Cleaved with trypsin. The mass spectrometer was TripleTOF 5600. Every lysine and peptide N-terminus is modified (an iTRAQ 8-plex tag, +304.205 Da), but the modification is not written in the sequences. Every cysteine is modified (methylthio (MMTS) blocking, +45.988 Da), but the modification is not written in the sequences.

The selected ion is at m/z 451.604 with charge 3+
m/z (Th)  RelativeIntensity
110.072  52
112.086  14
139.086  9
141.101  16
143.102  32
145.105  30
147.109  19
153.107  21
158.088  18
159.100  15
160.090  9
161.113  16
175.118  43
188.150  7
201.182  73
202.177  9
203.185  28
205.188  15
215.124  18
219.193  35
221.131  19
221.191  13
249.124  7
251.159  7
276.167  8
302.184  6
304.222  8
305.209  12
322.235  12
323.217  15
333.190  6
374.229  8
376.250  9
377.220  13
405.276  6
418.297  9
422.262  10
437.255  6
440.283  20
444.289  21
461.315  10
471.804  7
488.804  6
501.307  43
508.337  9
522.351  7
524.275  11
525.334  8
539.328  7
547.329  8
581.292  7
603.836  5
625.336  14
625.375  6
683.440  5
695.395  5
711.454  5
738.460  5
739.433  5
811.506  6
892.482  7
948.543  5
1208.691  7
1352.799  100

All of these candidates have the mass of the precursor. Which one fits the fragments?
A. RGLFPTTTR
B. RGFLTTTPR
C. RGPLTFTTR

The peptide is RGPLTFTTR (C). Matched b and y ions: 7 for A, 3 for B and 9 for C.

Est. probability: 99%
Peaks accounted for:
112.086 → R-17 immonium
175.118 → y1
251.159 → b2-17(2+)
276.167 → y2
377.220 → y3
461.315 → b1
488.804 → b6(2+)
501.307 → b2-17
524.275 → y4
539.328 → b7(2+)
625.336 → y5
711.454 → b4-17
811.506 → b5-18
892.482 → y8
1352.799 → p